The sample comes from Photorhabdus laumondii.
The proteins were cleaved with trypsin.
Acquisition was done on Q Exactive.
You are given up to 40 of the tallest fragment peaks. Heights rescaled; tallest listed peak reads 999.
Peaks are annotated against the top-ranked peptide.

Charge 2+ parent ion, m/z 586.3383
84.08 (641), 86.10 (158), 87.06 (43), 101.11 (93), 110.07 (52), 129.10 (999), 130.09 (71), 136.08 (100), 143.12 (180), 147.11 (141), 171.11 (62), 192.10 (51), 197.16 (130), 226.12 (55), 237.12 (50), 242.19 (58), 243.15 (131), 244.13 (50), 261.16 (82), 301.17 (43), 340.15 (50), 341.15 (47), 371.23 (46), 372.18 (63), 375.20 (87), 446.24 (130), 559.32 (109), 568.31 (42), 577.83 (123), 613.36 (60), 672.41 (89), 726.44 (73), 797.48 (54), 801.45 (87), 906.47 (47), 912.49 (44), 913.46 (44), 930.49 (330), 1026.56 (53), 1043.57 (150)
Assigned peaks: imm K-NH3 84.08, imm L/I 86.10, imm N 87.06, a1 101.11, y1-H2O 129.10, y1-NH3 130.09, y1 147.11, b2 242.19, y2-NH3 244.13, y2 261.16, b3 371.23, internal-IEE 372.18, y3 375.20, y4 446.24, y5 559.32, precursor-NH3²⁺ 577.83, b5 613.36, y6 672.41, b6 726.44, b7 797.48, y7 801.45, y8-H2O 912.49, y8-NH3 913.46, y8 930.49, y9-NH3 1026.56, y9 1043.57
Putative peptide: KIEELLANNK
Est. probability: 0.99
Modified residues: none
Chemical formula: C51H90N14O17
Precursor mass error: +1.0 ppm
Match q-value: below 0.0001
Protein: Carbonic anhydrase (GPY51_22695, A0A6L9JRT1)
Taxon: Photorhabdus laumondii
Precursor neutral mass: 1170.662 Da